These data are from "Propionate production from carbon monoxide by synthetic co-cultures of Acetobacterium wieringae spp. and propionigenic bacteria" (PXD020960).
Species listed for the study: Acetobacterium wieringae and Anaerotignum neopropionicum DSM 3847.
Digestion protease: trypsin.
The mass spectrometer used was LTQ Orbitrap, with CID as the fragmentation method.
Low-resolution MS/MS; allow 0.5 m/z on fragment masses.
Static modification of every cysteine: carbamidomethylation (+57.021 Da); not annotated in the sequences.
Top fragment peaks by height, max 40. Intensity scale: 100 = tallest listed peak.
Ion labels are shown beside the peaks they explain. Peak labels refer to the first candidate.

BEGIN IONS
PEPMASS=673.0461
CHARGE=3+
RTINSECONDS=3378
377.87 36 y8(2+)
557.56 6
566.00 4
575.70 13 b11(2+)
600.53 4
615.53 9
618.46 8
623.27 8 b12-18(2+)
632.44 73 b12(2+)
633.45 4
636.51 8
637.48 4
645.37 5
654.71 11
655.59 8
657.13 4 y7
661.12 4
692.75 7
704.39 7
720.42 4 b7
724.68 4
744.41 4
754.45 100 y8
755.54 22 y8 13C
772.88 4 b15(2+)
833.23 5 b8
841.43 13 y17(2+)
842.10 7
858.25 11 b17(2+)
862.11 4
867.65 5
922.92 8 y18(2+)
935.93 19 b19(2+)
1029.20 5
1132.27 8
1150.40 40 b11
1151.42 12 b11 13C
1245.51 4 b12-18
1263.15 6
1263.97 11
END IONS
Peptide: ATYPSTVLMDAIPALVAGVK - 90%
Modified residues: none | Elemental formula: C92H153N21O27S | Error: +9.9 ppm | Cleavages seen: 10 of 19 | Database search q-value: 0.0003 | Observed mass: 2016.116 Da | Residues the ladder does not order: A1-T2, P4-V7, M9-A11, A14-L15, V16-A17, G18-V19